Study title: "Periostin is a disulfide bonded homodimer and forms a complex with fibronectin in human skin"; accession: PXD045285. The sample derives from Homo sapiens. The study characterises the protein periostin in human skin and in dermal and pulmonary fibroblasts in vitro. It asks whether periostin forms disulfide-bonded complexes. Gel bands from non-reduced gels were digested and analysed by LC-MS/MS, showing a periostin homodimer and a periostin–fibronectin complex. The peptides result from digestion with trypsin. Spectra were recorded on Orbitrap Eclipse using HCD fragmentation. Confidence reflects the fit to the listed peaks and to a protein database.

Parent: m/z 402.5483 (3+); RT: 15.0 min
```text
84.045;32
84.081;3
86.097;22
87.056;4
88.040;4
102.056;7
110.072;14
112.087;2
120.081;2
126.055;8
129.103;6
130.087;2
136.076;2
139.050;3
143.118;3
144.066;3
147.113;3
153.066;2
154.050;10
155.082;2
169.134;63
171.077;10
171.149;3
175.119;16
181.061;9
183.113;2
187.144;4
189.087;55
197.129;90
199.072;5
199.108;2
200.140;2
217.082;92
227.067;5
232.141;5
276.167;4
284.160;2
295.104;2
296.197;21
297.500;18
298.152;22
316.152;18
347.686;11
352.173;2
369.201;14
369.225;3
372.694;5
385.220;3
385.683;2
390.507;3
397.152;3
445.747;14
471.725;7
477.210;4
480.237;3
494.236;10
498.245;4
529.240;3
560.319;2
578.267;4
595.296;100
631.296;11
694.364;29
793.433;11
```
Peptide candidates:
1. SEVPVVPEHGR (confidence 0.99)
Elemental formula: C52H84N16O17
Theoretical neutral mass: 1204.6200 Da
Error: +2.5 ppm
From protein: Alpha-2-macroglobulin (A2M, Q7SIH1)
Species: Bos taurus
Termini: one end was not made by the enzyme
Interpreted peaks:
595.30 y5
217.08 b2
197.13 int VP
169.13 int VP-CO
189.09 a2
84.05 imm E-H2O
694.36 y6
298.15 y5++
296.20 int VPV
316.15 b3
297.50 y8+++
175.12 y1
369.20 y3
110.07 imm H
445.75 y8++
793.43 y7
347.69 y6++
102.06 imm E
199.07 b2-H2O
232.14 y2
578.27 y5-NH3
498.25 y4
480.24 y4-H2O
352.17 y3-NH3
112.09 imm R-NH3